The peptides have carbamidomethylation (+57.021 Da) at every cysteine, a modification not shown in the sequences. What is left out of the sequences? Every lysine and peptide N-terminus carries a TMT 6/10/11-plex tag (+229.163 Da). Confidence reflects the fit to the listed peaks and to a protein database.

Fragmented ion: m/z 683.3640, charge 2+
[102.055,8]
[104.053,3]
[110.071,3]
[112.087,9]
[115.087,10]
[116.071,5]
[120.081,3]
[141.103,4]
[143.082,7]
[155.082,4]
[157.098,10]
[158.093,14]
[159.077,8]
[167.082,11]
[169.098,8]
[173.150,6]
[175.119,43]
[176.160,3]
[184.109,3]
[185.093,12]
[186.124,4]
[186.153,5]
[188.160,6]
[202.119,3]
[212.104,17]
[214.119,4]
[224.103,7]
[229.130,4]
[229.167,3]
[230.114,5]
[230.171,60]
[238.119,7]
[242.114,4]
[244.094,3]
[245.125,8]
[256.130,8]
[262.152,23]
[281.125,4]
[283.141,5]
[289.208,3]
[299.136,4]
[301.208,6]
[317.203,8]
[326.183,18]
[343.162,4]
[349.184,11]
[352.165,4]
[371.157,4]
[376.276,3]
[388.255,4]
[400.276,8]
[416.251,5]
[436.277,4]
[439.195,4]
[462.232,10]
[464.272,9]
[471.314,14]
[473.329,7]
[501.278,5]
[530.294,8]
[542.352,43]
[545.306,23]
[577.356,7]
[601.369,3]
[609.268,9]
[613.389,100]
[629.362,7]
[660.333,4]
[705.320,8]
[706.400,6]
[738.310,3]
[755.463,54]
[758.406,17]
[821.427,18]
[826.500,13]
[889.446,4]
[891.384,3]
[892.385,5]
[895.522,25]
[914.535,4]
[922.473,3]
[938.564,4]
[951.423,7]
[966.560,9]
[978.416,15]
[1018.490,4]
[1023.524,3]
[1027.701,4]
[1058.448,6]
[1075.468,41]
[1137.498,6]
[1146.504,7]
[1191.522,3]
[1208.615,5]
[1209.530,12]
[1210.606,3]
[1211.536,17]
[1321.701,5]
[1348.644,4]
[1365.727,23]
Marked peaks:
* 102.06 = E immonium
* 112.09 = R-NH3 immonium
* 120.08 = F immonium
* 158.09 = y1-NH3
* 175.12 = y1
* 229.13 = y2-NH3
* 230.17 = whole tag
* 289.21 = a1
* 317.20 = b1
* 326.18 = y3-NH3
* 436.28 = a2
* 464.27 = b2
* 545.31 = y5
* 577.36 = b3
* 660.33 = y6
* 706.40 = b4
* 821.43 = b5
* 922.47 = b6
* 1023.52 = b7
* 1365.73 = precursor
Proposed sequence: SFLEDTTPAR
How sure: high
Competing matches: n/a
Modifications: only the fixed ones | Calculated mass: 1364.7139 Da | Precursor error: -0.3 ppm | Cleavages seen: 8 of 9 | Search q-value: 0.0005 | Protein's organism: Homo sapiens

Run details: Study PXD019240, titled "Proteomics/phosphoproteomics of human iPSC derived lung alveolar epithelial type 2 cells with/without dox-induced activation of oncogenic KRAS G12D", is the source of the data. Sample origin: Homo sapiens. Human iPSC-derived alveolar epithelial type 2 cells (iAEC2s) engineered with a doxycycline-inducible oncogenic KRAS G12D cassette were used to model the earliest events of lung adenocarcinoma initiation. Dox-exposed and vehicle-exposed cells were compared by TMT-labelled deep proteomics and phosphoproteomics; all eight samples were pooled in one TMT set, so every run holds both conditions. Conditions of this sample: strain: iPSC line with NKX2-1 GFP and SFTPC tdTomato reporters; material: iPSC-derived alveolar epithelial type 2 cells; genotype: doxycycline-inducible KRAS G12D in AAVS1; extract: whole proteome; tmt mix: doxycycline vs vehicle. Digestion of the proteins employed trypsin. Run on Q Exactive HF-X. These are deconvoluted peaks, so an ion of higher charge, the precursor included, can appear at its 1+ m/z.